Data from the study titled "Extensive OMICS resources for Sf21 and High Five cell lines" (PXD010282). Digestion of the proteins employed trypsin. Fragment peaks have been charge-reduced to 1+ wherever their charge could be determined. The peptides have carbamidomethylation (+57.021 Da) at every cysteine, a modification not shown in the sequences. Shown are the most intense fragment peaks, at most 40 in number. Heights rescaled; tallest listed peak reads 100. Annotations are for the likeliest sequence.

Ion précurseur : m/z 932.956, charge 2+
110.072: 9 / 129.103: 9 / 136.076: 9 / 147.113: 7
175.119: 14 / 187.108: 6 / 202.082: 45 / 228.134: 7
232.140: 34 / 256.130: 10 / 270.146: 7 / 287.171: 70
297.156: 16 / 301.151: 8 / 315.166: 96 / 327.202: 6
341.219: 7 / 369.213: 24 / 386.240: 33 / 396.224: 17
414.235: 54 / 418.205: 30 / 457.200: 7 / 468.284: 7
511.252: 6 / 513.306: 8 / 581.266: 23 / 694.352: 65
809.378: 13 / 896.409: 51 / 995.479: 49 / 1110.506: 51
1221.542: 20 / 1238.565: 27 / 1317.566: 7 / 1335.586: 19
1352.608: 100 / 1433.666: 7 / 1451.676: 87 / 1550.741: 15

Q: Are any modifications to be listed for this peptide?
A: Nope.

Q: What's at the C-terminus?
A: Arginine, R.

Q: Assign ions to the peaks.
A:
  1352.61 y(12)+
  315.17 b(4)+
  1451.68 y(13)+
  287.17 a(4)+
  694.35 y(6)+
  414.24 b(5)+
  1110.51 y(10)+
  896.41 y(8)+
  995.48 y(9)+
  202.08 b(3)+
  232.14 y(2)+
  386.24 a(5)+
  418.21 y(4)+
  1238.57 y(11)+
  581.27 y(5)+
  1221.54 y(11)-NH3+
  1335.59 y(12)-NH3+
  396.22 b(5)-H2O+
  297.16 b(4)-H2O+
  1550.74 y(14)+
  175.12 y(1)+
  809.38 y(7)+
  136.08 imm Y
  513.31 b(6)+
  228.13 int(GGL)
  1433.67 y(13)-H2O+
  187.11 int(VS)
  327.20 int(GGLV)

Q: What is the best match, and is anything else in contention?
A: SGGLVVNQDVSDLYGEGR
Est. probability: 99%

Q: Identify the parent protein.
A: DNA 3'-5' helicase (SFRICE_018268, A0A2H1WIP2, Spodoptera frugiperda), residues 449 to 466; it is shared, with other genes numbering 1.